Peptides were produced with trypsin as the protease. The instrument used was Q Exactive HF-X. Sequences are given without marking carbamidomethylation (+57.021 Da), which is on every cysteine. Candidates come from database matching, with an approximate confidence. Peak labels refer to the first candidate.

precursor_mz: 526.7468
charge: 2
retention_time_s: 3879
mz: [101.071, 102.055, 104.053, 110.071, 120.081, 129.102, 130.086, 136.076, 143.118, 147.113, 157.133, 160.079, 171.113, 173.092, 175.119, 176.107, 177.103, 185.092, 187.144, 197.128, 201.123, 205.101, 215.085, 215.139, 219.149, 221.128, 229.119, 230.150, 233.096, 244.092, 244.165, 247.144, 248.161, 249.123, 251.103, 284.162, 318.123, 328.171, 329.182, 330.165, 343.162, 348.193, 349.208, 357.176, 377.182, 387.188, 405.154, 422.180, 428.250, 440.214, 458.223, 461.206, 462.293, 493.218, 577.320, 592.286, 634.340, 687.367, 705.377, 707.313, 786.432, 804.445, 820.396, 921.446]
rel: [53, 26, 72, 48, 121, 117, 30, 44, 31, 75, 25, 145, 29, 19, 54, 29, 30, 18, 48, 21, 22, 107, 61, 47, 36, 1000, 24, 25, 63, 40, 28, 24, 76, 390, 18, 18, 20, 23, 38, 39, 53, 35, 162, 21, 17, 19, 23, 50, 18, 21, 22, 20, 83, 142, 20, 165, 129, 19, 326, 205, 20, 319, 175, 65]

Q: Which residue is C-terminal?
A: R, arginine.

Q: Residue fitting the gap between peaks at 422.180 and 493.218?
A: Difference 71.038, in line with alanine (A) (residue mass 71.037).

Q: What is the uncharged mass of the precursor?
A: The m/z less the proton mass (1.00728), all multiplied by 2, is 1051.479 Da.

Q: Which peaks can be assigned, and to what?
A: {"y1 +R": 175.119, "y3 +SC": 422.180, "y4 +A": 493.218, "y5 +V": 592.286, "y6 +D": 707.313, "y7 +L": 820.396, "y8 +T": 921.446, "b2 +MT": 233.096, "b4 +LD": 461.206, "y2-NH3": 318.123, "y3-NH3": 405.154, "b2-H2O": 215.085, "b3-H2O": 328.171, "a2": 205.101, "internal-TLD": 330.165, "imm M": 104.053}

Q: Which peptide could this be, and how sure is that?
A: MTLDVASCR - almost certain
Likely interfering peptide: TFVAGDITTK, 2+, precursor 526.79. Ions: y1 147.113, y2 248.161, b2 249.123, b3 348.193, y3 349.208, y4 462.293, y5 577.320, y6 634.340, y7 705.377, y8 804.445